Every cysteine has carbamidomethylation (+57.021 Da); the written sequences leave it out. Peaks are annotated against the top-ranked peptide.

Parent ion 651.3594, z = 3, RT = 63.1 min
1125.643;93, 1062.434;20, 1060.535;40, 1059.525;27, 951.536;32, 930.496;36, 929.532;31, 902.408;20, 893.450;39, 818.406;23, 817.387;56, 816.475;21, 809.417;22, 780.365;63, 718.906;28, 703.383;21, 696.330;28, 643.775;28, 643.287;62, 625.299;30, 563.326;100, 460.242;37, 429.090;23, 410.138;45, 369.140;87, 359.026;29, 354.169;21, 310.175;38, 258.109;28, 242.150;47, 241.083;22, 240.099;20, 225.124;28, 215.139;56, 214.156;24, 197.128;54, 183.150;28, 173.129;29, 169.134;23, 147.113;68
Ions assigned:
y1	147.113
y2	310.175
y9	1125.643
y9++	563.326
b2	258.109
y12-NH3++	718.906
b2-H2O	240.099
b2-NH3	241.083
b3-NH3	369.140
b6-H2O	696.330
b7-H2O	809.417
Peptide call: QEQIQSLPVQQHLIYK - 90%
Formula: C88H142N24O26
Mass error: +1.9 ppm
Matched intensity: 35%
Bond coverage: 4 of 15
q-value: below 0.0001
Organism: Bos taurus

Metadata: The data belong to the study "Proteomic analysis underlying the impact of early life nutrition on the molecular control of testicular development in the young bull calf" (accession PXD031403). Origin (species): Bos taurus. Sample conditions: material: testes parenchyma. Digestion of the proteins employed trypsin. Instrument and fragmentation method: Q Exactive, HCD.